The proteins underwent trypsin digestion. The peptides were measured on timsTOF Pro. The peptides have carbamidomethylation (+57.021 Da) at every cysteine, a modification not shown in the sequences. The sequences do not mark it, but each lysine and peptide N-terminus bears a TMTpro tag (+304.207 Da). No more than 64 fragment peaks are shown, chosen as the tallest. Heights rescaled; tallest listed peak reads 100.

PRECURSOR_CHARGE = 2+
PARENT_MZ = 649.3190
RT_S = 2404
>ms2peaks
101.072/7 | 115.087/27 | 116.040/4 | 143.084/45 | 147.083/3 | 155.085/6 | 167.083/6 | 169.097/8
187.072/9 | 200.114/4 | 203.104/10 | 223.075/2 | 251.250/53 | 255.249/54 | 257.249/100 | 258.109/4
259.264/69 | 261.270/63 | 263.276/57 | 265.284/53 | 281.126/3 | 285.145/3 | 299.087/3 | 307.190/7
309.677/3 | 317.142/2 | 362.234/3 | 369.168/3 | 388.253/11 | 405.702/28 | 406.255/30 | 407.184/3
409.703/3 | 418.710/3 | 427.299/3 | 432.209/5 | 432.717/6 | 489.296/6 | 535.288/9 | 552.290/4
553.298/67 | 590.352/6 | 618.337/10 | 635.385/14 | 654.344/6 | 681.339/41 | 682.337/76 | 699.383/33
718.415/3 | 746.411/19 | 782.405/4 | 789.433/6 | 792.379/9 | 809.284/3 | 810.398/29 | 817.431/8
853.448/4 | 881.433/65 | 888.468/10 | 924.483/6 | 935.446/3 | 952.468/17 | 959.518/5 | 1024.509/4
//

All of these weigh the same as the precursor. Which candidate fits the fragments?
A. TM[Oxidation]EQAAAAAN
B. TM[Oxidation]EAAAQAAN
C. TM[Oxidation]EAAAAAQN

Select A (TM[Oxidation]EQAAAAAN). Matched b and y ion counts: 6 for A, 3 for B and 3 for C.

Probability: 0.98
Annotated peaks: 101.07 is Q immonium, 187.07 is y2-17, 258.11 is y3-17, 406.26 is b1, 489.30 is b2-64, 535.29 is b2-18, 553.30 is b2, 618.34 is b3-64, 654.34 is a3, 682.34 is b3, 782.41 is a4, 792.38 is b4-18, 810.40 is b4, 817.43 is b5-64, 881.43 is b5, 888.47 is b6-64, 935.45 is b6-17, 952.47 is b6